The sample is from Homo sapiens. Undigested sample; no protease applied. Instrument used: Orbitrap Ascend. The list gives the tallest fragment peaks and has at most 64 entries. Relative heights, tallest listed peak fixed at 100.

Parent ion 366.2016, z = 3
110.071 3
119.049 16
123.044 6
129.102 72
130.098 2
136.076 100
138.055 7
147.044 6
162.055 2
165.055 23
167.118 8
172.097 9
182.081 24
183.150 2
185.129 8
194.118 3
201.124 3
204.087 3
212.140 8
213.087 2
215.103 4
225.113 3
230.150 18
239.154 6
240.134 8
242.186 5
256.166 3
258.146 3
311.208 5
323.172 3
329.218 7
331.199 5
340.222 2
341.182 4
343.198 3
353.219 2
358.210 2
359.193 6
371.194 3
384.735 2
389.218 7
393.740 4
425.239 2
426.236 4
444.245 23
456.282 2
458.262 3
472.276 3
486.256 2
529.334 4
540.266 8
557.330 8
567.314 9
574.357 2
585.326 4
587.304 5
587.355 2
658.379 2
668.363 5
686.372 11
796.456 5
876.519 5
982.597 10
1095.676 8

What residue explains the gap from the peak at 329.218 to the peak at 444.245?
Delta = 115.027; match: aspartate (D) (residue mass 115.027).

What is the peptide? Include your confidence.
  TKVDIKETY (99%)

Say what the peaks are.
136.08: Y immonium
182.08: y1
444.25: b4
230.15: b2
212.14: b2-H2O
557.33: b5
540.27: y4
329.22: b3
359.19: internal-KET
796.46: b7-H2O
311.21: b3-H2O
529.33: a5
341.18: internal-KET-H2O
426.24: b4-H2O
343.20: internal-KVD
458.26: b8 2+
472.28: internal-IKET
456.28: internal-KVDI
486.26: internal-DIKE

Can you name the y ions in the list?
y1 and y4.

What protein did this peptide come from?
Cerebral cavernous malformations 2 protein (CCM2, Q9BSQ5), residues 253 to 261.

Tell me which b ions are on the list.
b2, b3, b4, b5 and b8.

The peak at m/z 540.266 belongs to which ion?
The ion at m/z 540.266 is y4, corresponding to the last 4 residues (KETY), charge 1+.